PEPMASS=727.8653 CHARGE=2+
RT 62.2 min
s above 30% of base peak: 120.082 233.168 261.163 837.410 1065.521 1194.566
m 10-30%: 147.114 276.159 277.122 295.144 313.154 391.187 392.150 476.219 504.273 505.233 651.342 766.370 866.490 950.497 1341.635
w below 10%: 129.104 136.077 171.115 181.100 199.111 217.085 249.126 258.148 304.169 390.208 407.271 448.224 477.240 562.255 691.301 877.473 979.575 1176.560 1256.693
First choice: IFEDIADFLDEK
Estimated probability: 0.99
Mods: none
Monoisotopic mass: 1453.6977 Da
Matched intensity: 79%
Cleavages seen: 11 of 11
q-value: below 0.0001
Ion assignments: 120.082: immonium F, 129.104: y1-H2O, 147.114: y1, 233.168: a2, 249.126: internal-FE-CO, 258.148: y2-H2O, 261.163: b2, 276.159: y2, 277.122: internal-FE, 390.208: b3, 391.187: y3, 392.150: internal-FED, 477.240: a4, 504.273: y4, 505.233: b4, 651.342: y5, 766.370: y6, 837.410: y7, 950.497: y8, 1065.521: y9, 1176.560: y10-H2O, 1194.566: y10, 1341.635: y11

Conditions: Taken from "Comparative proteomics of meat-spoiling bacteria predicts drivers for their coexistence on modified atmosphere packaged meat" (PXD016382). Conditions of this sample: material: bacterial cells; medium: meat simulation medium; time: exponential growth phase. The protease here was trypsin. Peptides were fragmented with HCD and the spectra were recorded on Q Exactive HF-X.